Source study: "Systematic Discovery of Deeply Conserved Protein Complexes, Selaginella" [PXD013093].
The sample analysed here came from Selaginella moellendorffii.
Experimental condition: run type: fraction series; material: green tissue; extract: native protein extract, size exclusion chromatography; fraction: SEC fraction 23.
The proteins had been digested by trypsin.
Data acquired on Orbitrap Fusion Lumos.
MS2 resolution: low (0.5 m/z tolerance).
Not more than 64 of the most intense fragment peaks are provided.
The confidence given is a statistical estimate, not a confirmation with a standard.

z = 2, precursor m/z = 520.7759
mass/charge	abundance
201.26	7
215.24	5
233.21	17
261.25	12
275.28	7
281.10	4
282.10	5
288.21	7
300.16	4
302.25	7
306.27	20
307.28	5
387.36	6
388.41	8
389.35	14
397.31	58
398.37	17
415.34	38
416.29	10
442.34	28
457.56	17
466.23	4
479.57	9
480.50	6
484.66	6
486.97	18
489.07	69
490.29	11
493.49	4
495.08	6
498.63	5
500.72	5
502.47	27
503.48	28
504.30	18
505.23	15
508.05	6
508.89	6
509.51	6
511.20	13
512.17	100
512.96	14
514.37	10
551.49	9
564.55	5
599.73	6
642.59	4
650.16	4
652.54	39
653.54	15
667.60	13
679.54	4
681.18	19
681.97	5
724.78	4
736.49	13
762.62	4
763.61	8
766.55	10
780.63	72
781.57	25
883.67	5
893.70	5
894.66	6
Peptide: M[+15.9949]LQTYLGAK, probability 99%
Modifications: oxidation on M1
Molecular formula: C46H77N11O14S
Calculated monoisotopic mass: 1039.5372 Da
Cleavages seen: 7 of 8
Observed mass: 1039.537 Da
Order not fixed by the main ion series: G7-A8
Annotation:
| m/z | ion |
|---|---|
| 201.26 | y(2)-NH3 |
| 233.21 | a(2) |
| 261.25 | b(2) |
| 275.28 | y(3) |
| 388.41 | y(4) |
| 389.35 | b(3) |
| 512.17 | precursor-H2O^2+ |
| 551.49 | y(5) |
| 652.54 | y(6) |
| 762.62 | y(7)-H2O |
| 763.61 | y(7)-NH3 |
| 766.55 | b(6) |
| 780.63 | y(7) |
| 781.57 | y(7) 13C |
| 893.70 | y(8) |
| 894.66 | b(8) |